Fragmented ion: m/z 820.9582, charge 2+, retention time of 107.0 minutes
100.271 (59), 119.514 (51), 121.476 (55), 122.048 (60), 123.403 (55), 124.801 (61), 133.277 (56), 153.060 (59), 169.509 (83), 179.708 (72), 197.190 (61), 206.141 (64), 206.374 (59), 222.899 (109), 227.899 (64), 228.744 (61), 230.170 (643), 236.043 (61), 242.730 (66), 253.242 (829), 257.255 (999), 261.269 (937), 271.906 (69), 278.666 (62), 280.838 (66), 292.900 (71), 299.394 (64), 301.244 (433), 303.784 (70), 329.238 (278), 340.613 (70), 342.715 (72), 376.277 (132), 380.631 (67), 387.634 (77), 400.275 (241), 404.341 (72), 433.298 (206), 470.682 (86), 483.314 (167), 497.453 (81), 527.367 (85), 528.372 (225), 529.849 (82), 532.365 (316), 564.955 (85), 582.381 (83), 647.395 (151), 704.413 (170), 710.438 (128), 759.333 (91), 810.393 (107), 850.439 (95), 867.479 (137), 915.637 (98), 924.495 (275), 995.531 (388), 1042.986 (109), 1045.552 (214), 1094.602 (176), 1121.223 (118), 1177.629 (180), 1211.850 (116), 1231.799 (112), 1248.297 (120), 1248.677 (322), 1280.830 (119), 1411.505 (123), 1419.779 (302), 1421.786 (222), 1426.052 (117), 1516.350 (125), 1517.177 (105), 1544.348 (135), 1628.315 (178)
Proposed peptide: [TMT6plex]-VAM[Oxidation]VAGYGDVGK[TMT6plex], probability 0.99
Mods: a TMT 6/10/11-plex tag on the N-terminus, oxidation on M3 and a TMT 6/10/11-plex tag on K12
Elemental formula: C67[13C]8H123N15[15N]2O21S
Bonds covered: 11 of 11
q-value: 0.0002
Protein: Adenosylhomocysteinase (MGAL_10B091492, A0A8B6DSL8)
Order taken from the database: none
Fragment matches: 230.170 (intact tag) | 301.244 (a1) | 995.531 (y8) | 1248.677 (y11-CH4SO) | 532.365 (y3) | 329.238 (b1) | 924.495 (y7) | 400.275 (b2) | 1045.552 (b9-CH4SO) | 433.298 (y2) | 1094.602 (y9) | 704.413 (y5) | 483.314 (b3-CH4SO) | 647.395 (y4) | 867.479 (y6) | 376.277 (y1) | 710.438 (b6-CH4SO) | 850.439 (y6-NH3) | 582.381 (b4-CH4SO)

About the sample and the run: The biological source of the sample is Mytilus galloprovincialis. Proteolysis: trypsin. The instrument was LTQ Orbitrap Elite.